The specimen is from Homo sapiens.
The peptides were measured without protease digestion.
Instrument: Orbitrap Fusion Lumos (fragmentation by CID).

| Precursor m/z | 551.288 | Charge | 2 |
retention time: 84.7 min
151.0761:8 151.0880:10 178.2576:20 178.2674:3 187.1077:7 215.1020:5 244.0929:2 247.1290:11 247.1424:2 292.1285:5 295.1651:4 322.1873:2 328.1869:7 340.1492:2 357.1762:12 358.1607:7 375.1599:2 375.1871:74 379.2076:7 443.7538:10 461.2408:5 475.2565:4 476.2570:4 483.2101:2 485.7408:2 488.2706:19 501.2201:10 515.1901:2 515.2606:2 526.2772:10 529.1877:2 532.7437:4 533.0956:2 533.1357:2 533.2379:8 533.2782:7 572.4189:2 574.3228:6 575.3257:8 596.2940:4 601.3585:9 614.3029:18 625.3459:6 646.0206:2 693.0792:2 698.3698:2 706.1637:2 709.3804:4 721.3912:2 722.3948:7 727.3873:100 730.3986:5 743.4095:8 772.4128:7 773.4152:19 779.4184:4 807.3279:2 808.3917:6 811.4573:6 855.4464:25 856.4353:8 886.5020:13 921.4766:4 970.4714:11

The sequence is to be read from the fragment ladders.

The neutral mass of the precursor (m/z 551.288, 2+) is 1100.561 Da.

For the y series, read from the C-terminus and start from water plus a proton (19.018):
y2 247.1290: +228.1112 = possibly D + L/I, or E + V, or M + P
y3 375.1871: +128.0581 = Q
y4 488.2706: +113.0835 = L/I
y5 601.3585: +113.0879 = L/I
y6 730.3986: +129.0401 = E
Subtract the last y ion from the whole peptide (MH+): 371.17 = residues left unassigned

b series, read from the N-terminus, beginning at a proton (1.007):
b? 501.2201: +500.2128 = residues left unassigned
b? 614.3029: +113.0828 = L/I
b? 727.3873: +113.0844 = L/I
b? 855.4464: +128.0591 = Q
b? 970.4714: +115.0250 = D
Remainder from the last b ion to MH+ minus water: 113.09 = L/I

Combined: [371.17]ELLQDL. These steps give only the mass of each gap. L = Leu or Ile.

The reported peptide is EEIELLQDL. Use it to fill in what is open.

EEI accounts for the 371.17 gap (calc. 371.169).
The whole peptide comes to 1100.560 Da, against 1100.561 measured.

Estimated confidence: confident, 99%
Explained peaks: 727.3873 = b6, 375.1871 = y3, 855.4464 = b7, 488.2706 = y4, 614.3029 = b5, 357.1762 = y3-H2O, 247.1290 = y2, 970.4714 = b8, 501.2201 = b4, 601.3585 = y5, 358.1607 = y3-NH3, 730.3986 = y6, 709.3804 = b6-H2O, 596.2940 = b5-H2O, 483.2101 = b4-H2O, 244.0929 = internal QD
Probably mixed in: DVIFVFGFR, 2+, precursor 550.30. Ions: 215.1020 = b2, 322.1873 = y2, 328.1869 = b3, 379.2076 = y3, 475.2565 = b4, 526.2772 = y4, 574.3228 = b5, 625.3459 = y5, 721.3912 = b6, 772.4128 = y6